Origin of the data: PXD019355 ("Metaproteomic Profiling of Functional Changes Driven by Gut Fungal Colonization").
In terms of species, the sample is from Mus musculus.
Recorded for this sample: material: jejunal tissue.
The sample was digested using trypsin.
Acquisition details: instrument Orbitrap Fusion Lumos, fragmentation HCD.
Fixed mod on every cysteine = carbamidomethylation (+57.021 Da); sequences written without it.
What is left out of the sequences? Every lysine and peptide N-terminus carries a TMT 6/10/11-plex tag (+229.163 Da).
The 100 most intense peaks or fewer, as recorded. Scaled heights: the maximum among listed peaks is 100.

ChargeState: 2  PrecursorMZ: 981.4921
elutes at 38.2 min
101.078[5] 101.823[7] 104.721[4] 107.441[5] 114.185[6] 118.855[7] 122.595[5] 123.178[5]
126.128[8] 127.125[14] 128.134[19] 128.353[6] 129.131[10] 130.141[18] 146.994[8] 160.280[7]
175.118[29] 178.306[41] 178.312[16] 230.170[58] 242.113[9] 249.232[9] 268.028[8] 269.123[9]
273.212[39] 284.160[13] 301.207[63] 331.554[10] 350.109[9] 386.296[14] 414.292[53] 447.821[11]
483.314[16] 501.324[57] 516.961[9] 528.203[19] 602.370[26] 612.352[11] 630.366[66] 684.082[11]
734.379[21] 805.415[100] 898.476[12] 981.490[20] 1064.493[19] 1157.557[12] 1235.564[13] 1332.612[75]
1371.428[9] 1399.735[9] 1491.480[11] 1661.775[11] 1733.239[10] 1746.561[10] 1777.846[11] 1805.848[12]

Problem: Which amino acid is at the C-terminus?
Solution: Arginine [R].

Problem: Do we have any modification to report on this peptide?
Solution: Modifications to report: none.

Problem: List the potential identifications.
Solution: ALSEPGNGSDAGAASTTAR, 99%

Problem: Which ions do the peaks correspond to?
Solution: y1 175.118 | y8 734.379 | y9 805.415 | y12 1064.493 | y14 1235.564 | y15 1332.612 | y18 1661.775 | b1 301.207 | b2 414.292 | b3 501.324 | b4 630.366 | b7 898.476 | b10 1157.557 | b3-H2O 483.314 | b4-H2O 612.352 | a1 273.212 | a2 386.296 | a4 602.370 | prec++ 981.490 | PGN internal 269.123 | PGNGSD internal 528.203 | cleaved tag 230.170 | tag reporter 126.128 | tag reporter 127.125 | tag reporter 128.134 | tag reporter 129.131 | tag reporter 130.141

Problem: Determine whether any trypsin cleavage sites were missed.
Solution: None present.

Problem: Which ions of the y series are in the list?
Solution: y1, y8, y9, y12, y14, y15 and y18.